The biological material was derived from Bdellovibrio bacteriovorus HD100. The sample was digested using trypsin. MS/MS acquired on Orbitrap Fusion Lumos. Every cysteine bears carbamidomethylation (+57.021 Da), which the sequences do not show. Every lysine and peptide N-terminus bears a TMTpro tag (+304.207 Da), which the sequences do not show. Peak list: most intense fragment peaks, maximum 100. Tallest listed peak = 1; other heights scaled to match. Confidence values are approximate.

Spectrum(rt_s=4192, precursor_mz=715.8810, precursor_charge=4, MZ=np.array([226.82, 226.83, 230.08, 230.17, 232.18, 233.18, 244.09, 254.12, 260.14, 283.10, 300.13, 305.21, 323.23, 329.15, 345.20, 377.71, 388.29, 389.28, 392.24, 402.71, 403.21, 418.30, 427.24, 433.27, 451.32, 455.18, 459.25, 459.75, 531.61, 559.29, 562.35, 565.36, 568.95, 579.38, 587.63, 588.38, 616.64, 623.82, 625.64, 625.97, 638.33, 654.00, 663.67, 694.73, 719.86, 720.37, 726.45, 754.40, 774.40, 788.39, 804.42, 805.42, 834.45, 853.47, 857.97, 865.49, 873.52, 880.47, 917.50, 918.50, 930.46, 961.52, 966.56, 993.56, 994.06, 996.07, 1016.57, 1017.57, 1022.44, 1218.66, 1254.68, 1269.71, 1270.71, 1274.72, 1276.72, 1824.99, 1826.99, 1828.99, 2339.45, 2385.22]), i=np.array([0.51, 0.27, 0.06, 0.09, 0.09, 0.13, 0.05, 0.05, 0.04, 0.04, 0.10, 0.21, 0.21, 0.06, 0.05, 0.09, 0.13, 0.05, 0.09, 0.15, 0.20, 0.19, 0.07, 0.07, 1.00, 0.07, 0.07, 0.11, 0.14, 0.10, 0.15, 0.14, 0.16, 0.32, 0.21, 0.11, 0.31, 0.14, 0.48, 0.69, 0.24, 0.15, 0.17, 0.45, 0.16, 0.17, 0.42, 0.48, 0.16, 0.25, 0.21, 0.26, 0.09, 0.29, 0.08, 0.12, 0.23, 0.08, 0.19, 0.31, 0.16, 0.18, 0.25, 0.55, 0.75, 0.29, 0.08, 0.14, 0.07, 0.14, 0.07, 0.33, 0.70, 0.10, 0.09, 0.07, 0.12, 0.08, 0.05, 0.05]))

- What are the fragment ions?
  451.32 = y1 +K | 579.38 = y2 +Q | 726.45 = y3 +F | 873.52 = y4 +F | 754.40 = b4 | 853.47 = b5 +V | 966.56 = b6 +L | 638.33 = b9(2+) +HGD | 719.86 = b10(2+) +Y | 788.39 = b11(2+) +H | 587.63 = b13(3+) +QG | 625.64 = b14(3+) +N | 562.35 = y2-NH3 | 300.13 = internal-QGN | 305.21 = tag ion | 625.97 = b14(3+)+i | 720.37 = b10(2+)+i

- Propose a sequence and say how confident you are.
  - YSAQVLHGDYHQGNLFFQK | 99%

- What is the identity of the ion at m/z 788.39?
  The m/z 788.39 peak is b11(2+), meaning the first 11 residues (YSAQVLHGDYH), charge 2+.